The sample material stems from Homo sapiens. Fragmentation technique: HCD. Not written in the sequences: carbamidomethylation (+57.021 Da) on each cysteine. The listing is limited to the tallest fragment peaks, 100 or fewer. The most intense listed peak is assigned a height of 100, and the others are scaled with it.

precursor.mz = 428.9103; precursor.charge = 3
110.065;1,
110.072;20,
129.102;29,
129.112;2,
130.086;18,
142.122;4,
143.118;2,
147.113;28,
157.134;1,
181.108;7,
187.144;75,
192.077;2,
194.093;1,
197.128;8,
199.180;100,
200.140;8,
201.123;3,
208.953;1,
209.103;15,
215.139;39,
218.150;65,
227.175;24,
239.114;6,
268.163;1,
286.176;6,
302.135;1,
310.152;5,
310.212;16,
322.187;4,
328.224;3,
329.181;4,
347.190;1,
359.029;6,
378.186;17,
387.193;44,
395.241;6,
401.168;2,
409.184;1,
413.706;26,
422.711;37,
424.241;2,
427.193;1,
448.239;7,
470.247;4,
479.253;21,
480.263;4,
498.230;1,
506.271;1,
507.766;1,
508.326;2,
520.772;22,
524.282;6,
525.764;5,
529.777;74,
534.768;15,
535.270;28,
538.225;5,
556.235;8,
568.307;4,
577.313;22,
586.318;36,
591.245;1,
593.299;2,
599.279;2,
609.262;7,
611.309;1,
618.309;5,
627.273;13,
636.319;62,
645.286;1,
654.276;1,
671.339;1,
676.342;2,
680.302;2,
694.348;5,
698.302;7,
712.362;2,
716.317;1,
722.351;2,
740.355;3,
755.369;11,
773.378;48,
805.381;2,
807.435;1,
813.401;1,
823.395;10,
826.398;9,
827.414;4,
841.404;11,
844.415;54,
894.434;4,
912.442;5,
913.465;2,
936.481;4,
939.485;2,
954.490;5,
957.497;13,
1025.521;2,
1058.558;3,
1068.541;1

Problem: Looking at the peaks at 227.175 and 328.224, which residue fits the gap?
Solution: They sit 101.049 apart, and that matches threonine (T) (residue mass 101.048).

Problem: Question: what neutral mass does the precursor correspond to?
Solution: The value is 1283.709 Da, the product of (m/z − 1.00728) and 3.

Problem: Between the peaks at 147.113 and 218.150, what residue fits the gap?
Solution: The step is 71.037; alanine (A) has residue mass 71.037 and matches it.

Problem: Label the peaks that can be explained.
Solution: 110.072 = immonium H; 129.102 = y1-H2O; 130.086 = y1-NH3; 147.113 = y1; 181.108 = internal AH-CO; 187.144 = internal LT-CO; 197.128 = internal LT-H2O; 199.180 = a2; 200.140 = y2-H2O; 201.123 = y2-NH3; 209.103 = internal AH; 215.139 = internal LT; 218.150 = y2; 227.175 = b2; 239.114 = internal HT; 268.163 = internal TLA-H2O; 286.176 = internal TLA; 302.135 = internal TEA; 310.152 = y6-NH3²⁺; 310.212 = b3-H2O; 322.187 = internal LAH; 328.224 = b3; 329.181 = y3-H2O; 347.190 = y3; 378.186 = y7-H2O²⁺; 387.193 = y7²⁺; 413.706 = y8-H2O²⁺; 422.711 = y8²⁺; 427.193 = internal HTST; 448.239 = y4; 470.247 = y9-H2O²⁺; 479.253 = y9²⁺; 520.772 = y10-H2O²⁺; 529.777 = y10²⁺; 535.270 = y5; 577.313 = y11-H2O²⁺; 586.318 = y11²⁺; 618.309 = y6-H2O; 636.319 = y6; 755.369 = y7-H2O; 773.378 = y7; 826.398 = y8-H2O; 844.415 = y8; 939.485 = y9-H2O; 957.497 = y9

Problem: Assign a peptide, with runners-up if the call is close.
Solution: ILTLAHTSTEAK
Certainty: high

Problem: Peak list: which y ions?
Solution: y1, y2, y3, y4, y5, y6, y7, y8, y9, y10 and y11.

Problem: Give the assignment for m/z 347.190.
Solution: mz=347.190; ion=y3; description=the last 3 residues (EAK), charge 1+

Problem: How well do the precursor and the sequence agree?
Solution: Error +0.4 ppm vs. calculated m/z 428.9101.

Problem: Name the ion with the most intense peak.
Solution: For m/z 199.180, the assignment is a2: the first 2 residues (IL), charge 1+, minus CO.